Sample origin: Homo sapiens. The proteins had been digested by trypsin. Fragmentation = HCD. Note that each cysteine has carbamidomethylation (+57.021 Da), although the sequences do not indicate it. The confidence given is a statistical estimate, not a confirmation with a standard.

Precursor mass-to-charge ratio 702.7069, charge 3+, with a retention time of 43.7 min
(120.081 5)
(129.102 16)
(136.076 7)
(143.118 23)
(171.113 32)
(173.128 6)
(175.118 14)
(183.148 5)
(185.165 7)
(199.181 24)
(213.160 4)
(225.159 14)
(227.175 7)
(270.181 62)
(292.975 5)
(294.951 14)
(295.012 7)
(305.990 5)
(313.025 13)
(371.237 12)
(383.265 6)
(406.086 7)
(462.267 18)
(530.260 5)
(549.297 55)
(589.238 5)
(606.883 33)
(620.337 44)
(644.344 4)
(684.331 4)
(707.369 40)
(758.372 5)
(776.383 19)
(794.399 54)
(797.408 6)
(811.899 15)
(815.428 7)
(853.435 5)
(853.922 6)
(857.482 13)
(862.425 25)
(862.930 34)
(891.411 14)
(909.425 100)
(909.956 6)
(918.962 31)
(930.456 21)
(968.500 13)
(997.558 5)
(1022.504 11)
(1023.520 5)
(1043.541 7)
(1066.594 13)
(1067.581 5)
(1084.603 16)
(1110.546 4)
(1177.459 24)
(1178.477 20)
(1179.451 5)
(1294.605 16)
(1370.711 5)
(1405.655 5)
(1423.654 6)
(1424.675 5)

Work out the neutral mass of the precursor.
By the relation M = (m/z − 1.00728) × 3, M is 2105.099 Da.

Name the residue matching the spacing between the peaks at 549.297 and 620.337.
With a residue mass of 71.037, alanine (A) matches the gap of 71.040.

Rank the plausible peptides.
1) GLVITAKEGGASIDSSASSSLR - almost certain

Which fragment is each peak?
| m/z | ion |
|---|---|
| 175.118 | y1 |
| 462.267 | y4 |
| 549.297 | y5 |
| 620.337 | y6 |
| 707.369 | y7 |
| 794.399 | y8 |
| 909.425 | y9 |
| 1022.504 | y10 |
| 1294.605 | y14 |
| 1423.654 | y15 |
| 776.383 | y16^2+ |
| 811.899 | y17^2+ |
| 862.425 | y18^2+ |
| 918.962 | y19^2+ |
| 968.500 | y20^2+ |
| 171.113 | b2 |
| 270.181 | b3 |
| 383.265 | b4 |
| 997.558 | b11 |
| 1084.603 | b12 |
| 909.956 | b20^2+ |
| 891.411 | y9-18 |
| 1405.655 | y15-18 |
| 853.922 | y18-17^2+ |
| 1066.594 | b12-18 |
| 1067.581 | b12-17 |
| 143.118 | a2 |
| 185.165 | LV-28 internal |
| 213.160 | LV internal |
| 862.930 | y18^2+ M+1 |

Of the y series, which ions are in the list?
y1, y4, y5, y6, y7, y8, y9, y10, y14, y15, y16, y17, y18, y19 and y20.